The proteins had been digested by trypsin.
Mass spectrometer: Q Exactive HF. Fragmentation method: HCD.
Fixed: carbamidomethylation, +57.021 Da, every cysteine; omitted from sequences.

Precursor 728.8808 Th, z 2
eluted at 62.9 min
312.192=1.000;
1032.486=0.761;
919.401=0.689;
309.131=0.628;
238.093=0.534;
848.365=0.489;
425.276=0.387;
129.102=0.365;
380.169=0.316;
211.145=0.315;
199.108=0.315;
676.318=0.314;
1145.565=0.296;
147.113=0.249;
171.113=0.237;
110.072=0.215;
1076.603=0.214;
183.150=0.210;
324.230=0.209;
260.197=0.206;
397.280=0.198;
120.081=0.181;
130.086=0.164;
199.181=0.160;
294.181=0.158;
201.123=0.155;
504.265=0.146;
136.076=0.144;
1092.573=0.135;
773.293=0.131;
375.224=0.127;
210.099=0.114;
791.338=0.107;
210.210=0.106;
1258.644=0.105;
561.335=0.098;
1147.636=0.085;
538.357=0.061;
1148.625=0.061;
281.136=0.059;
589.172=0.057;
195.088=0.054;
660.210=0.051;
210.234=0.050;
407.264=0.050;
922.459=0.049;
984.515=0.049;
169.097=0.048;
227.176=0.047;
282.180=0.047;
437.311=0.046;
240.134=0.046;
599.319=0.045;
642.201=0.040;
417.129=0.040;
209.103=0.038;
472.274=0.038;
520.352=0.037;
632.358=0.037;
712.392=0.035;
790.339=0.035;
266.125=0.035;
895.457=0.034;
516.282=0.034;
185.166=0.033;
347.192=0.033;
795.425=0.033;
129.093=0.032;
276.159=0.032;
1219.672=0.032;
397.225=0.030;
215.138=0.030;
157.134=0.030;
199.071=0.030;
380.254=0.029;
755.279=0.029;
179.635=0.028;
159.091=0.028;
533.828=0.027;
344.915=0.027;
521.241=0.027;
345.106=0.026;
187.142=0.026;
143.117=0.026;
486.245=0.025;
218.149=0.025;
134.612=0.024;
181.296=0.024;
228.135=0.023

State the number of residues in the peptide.
Its length is 14 residues.

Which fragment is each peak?
  312.192 b3
  1032.486 y10
  919.401 y9
  848.365 y8
  425.276 b4
  129.102 y1-H2O
  211.145 internal-PL
  199.108 b2
  676.318 y6
  1145.565 y11
  147.113 y1
  171.113 a2
  183.150 internal-PL-CO
  324.230 internal-PLI
  260.197 y2
  397.280 a4
  130.086 y1-NH3
  199.181 internal-LI-CO
  294.181 b3-H2O
  504.265 y4
  375.224 y3
  791.338 y7
  1258.644 y12
  538.357 b5
  407.264 b4-H2O
  227.176 internal-LI
  437.311 internal-PLII
  417.129 internal-DGDE
  520.352 b5-H2O
  345.106 internal-GDGD

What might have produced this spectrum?
TPLIIAGDGDEDLK 99%

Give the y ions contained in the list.
y1, y2, y3, y4, y6, y7, y8, y9, y10, y11 and y12.